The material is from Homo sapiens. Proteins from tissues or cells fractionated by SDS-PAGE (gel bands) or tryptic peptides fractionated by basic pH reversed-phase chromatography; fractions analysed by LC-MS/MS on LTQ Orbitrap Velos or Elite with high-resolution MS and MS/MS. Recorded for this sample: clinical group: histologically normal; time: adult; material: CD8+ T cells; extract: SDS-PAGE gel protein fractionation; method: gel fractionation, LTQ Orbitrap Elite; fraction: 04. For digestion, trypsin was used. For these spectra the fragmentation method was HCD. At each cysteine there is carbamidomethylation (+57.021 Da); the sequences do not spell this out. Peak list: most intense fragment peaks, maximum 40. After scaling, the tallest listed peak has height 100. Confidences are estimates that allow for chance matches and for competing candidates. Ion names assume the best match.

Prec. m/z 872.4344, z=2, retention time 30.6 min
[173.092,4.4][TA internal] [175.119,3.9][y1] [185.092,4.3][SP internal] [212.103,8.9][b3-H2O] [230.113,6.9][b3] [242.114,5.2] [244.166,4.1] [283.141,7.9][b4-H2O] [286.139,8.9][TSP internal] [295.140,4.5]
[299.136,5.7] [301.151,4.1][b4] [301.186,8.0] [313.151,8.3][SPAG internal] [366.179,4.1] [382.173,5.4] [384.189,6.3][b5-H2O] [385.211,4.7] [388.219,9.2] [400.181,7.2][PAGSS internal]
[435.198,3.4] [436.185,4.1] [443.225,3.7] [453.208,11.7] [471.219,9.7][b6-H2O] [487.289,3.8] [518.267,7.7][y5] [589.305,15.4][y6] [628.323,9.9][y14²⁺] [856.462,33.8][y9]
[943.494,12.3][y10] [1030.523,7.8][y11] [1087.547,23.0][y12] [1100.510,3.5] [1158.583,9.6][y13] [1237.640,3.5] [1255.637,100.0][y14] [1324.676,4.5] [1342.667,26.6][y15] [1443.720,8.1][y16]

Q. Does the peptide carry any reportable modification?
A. Nope.

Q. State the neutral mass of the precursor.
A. Result 1742.854 Da; calc: (m/z − 1.00728) × 2.

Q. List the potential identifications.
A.
#1 AGTATSPAGSSPAVAGGTQR (confident)

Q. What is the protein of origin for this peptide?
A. Treacle protein (TCOF1, Q13428), residues 669 to 688.

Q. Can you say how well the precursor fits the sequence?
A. Error -0.3 ppm vs. calculated m/z 872.4346.

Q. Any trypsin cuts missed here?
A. No.

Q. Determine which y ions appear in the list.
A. y1, y5, y6, y9, y10, y11, y12, y13, y14, y15 and y16.